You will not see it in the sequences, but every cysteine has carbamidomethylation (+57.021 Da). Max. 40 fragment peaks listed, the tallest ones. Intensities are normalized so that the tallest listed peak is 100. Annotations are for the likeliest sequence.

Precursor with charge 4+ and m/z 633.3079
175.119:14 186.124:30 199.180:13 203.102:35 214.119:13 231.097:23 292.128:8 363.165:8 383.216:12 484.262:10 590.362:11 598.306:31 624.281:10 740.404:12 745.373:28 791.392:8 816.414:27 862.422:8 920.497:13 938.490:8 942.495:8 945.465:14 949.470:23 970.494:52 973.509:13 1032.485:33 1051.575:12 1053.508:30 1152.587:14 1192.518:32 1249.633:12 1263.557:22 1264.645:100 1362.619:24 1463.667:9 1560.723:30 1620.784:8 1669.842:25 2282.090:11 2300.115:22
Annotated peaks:
y1 +R	175.119
y3 +AH	383.216
y4 +T	484.262
y5 +N	598.306
y6 +F	745.373
y7 +A	816.414
y9 +SE	1032.485
y10 +C	1192.518
y11 +A	1263.557
y12 +V	1362.619
y13 +T	1463.667
y14 +P	1560.723
y21	2300.115
b2 +TE	231.097
b9	970.494
y21-18	2282.090
a2	203.102
a9	942.495
internal FNT	363.165
Possible identities:
1. TETIRPASNPTVACSEAFNTAHR: 99%
Monoisotopic mass: 2529.2030 Da | Precursor mass error: -0.2 ppm | Matched intensity: 53% | Backbone bonds with an ion: 13 of 22 | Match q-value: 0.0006 | Observed mass: 2529.202 Da | Order not fixed by the main ion series: T1-E2, T3-N9, S15-E16, A21-H22

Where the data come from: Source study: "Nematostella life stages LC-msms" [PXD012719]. Sample origin: Nematostella vectensis. Proteins were cut into peptides with trypsin. Tandem mass spectra were obtained on Q Exactive. The peak lists were processed by MaxQuant, which moves fragments of known charge to their 1+ m/z.